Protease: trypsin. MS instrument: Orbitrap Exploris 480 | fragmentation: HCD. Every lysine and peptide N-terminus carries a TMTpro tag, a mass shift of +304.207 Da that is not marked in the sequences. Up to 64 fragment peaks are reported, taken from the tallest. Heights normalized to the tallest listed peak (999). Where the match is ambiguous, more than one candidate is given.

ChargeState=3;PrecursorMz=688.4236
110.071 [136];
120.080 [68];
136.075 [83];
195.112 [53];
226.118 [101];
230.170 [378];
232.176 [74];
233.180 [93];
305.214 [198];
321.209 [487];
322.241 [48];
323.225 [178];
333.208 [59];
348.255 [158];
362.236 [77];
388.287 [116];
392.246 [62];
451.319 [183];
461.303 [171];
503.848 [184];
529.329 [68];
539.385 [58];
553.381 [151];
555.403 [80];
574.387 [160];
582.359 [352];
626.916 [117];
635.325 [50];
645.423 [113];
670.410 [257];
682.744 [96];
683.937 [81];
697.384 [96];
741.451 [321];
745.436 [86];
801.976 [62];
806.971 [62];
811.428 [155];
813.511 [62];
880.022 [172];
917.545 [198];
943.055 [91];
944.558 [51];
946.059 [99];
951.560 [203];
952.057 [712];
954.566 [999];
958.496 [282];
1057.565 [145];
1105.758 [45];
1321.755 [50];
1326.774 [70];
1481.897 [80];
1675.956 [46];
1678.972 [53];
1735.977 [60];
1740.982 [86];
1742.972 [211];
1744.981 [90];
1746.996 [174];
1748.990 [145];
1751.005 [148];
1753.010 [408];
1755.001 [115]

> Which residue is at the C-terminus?
It is lysine (K).

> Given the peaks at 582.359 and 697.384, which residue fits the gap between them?
The interval measures 115.025 and matches aspartate (D), residue mass 115.027.

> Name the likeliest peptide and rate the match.
1. GVIKVFNDMK, probability 0.99

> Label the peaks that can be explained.
582.359 → y2
741.451 → b8^2+
958.496 → y5
305.214 → tag ion
503.848 → b4^2+
451.319 → y1
461.303 → b2
574.387 → b3
811.428 → y4
553.381 → b5^2+
1057.565 → y6
626.916 → b6^2+
697.384 → y3
682.744 → p-17^3+
745.436 → y7^2+
683.937 → b7^2+
1481.897 → b8
362.236 → b1
120.080 → F immonium
806.971 → b9^2+
801.976 → y8^2+
1105.758 → b5